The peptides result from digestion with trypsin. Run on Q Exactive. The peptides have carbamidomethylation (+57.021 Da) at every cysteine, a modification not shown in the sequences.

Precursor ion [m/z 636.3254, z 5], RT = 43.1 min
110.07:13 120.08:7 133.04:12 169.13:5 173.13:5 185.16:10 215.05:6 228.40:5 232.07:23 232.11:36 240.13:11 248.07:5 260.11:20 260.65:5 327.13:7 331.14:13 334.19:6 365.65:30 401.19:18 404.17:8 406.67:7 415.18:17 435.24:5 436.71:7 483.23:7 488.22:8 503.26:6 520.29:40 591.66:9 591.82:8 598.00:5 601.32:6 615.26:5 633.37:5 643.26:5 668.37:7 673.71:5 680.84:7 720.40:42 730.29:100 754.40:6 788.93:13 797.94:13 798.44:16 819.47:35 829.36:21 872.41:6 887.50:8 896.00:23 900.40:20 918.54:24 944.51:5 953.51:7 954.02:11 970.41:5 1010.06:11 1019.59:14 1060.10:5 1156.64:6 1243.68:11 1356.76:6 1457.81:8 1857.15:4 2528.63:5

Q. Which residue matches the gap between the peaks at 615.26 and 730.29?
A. Peak-to-peak difference 115.03; matches aspartate (D), residue mass 115.03.

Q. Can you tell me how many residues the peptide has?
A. Residue count: 28.

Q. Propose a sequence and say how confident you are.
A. SCRPNDVACVLDPVHTISHTVVSLPTFR, confident, 99%

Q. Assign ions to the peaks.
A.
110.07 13 imm H
120.08 7 imm F
133.04 12 imm C(cam)
169.13 5 unknown
173.13 5 unknown
185.16 10 unknown
215.05 6 unknown
228.40 5 unknown
232.07 23 AC internal
232.11 36 CV-CO internal
240.13 11 unknown
248.07 5 b2+
260.11 20 CV internal
260.65 5 y4++
327.13 7 PND internal
331.14 13 VAC internal
334.19 6 PVH internal
365.65 30 b6++
401.19 18 unknown
404.17 8 b3+
406.67 7 b7-NH3++
415.18 17 b7++
435.24 5 PVHT internal
436.71 7 unknown
483.23 7 RPND internal
488.22 8 CVLD internal
503.26 6 y4-NH3+
520.29 40 y4+
591.66 9 unknown
591.82 8 unknown
598.00 5 unknown
601.32 6 unknown
615.26 5 b5+
633.37 5 y5+
643.26 5 unknown
668.37 7 unknown
673.71 5 y18+++
680.84 7 unknown
720.40 42 y6+
730.29 100 b6+
754.40 6 unknown
788.93 13 y14-H2O++
797.94 13 y14++
798.44 16 y14++ iso1
819.47 35 y7+
829.36 21 b7+
872.41 6 a8+
887.50 8 unknown
896.00 23 y16++
900.40 20 b8+
918.54 24 y8+
944.51 5 y17-H2O++
953.51 7 y17++
954.02 11 y17++ iso1
970.41 5 unknown
1010.06 11 y18++
1019.59 14 y9+
1060.10 5 unknown
1156.64 6 y10+
1243.68 11 y11+
1356.76 6 y12+
1457.81 8 y13+
1857.15 4 unknown
2528.63 5 unknown